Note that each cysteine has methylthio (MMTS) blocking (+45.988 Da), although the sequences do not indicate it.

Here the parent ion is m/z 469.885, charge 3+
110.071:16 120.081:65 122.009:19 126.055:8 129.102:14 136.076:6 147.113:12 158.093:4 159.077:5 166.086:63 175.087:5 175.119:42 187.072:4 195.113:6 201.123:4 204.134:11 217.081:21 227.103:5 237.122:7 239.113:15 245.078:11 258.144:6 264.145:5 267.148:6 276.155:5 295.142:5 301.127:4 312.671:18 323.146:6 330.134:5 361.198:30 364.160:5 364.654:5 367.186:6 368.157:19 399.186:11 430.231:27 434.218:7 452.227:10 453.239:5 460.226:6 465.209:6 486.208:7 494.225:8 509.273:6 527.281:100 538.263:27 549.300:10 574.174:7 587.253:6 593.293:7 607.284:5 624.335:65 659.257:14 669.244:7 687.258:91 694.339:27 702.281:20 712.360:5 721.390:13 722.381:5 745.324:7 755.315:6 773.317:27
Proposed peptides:
* THEIGCPPPPEGK [99%]
PTMs: only the fixed ones
Molecular formula: C60H94N16O19S2
Share of listed intensity explained: 49%
Neutral mass: 1406.633 Da
Ions assigned: 110.071 immonium H; 129.102 y1-H2O+; 147.113 y1+; 159.077 int. EG-CO; 187.072 int. EG; 195.113 int. PP; 204.134 y2+; 227.103 int. PE; 239.113 b2+; 264.145 y5++; 312.671 y6++; 361.198 y7++; 368.157 b3+; 430.231 y4+; 509.273 y5-H2O+; 527.281 y5+; 538.263 b5+; 624.335 y6+; 669.244 b6-H2O+; 687.258 b6+; 721.390 y7+

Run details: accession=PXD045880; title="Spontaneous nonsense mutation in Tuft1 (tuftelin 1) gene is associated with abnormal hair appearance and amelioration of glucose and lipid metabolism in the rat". The sample derives from Rattus norvegicus. Conditions of this sample: strain: BXH6 recombinant inbred; material: liver; genotype: Tuft1 nonsense mutant. Peptides were generated by digestion with trypsin. Spectra were recorded on Orbitrap Exploris 480 using HCD fragmentation.